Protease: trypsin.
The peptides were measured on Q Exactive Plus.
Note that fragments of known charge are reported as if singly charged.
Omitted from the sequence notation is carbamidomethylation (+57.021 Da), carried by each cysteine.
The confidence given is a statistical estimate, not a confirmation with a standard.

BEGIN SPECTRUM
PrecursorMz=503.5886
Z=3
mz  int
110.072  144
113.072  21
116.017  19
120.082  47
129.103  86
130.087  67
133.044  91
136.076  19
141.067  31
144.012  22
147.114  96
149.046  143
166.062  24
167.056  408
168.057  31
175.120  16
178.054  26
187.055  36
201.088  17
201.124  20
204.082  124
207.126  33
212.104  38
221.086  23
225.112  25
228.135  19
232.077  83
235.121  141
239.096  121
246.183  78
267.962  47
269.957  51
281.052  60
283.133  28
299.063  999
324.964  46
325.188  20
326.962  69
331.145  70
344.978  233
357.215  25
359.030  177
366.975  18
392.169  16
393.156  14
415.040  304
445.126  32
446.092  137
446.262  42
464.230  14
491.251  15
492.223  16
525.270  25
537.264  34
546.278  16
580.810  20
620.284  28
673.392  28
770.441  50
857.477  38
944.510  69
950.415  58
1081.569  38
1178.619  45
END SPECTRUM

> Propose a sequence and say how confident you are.
CAVPHSSPNLAEVK
Assignment confidence: firm, 99%

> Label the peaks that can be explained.
110.07 -> imm. H, 204.08 -> a(2), 147.11 -> y(1), 133.04 -> a(1), 129.10 -> y(1)-H2O, 232.08 -> b(2), 246.18 -> y(2), 331.15 -> b(3), 944.51 -> y(9), 130.09 -> y(1)-NH3, 950.42 -> b(9), 770.44 -> y(7), 1178.62 -> y(11), 446.26 -> y(4), 857.48 -> y(8), 1081.57 -> y(10), 673.39 -> y(6), 283.13 -> b(5)++, 620.28 -> PHSSPN internal, 525.27 -> PNLAE internal, 357.22 -> y(3)-H2O, 325.19 -> PNL internal, 580.81 -> y(11)-H2O++

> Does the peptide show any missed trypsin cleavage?
None.

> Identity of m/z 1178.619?
Peak m/z 1178.619 -> y(11): the last 11 residues (PHSSPNLAEVK), charge 1+.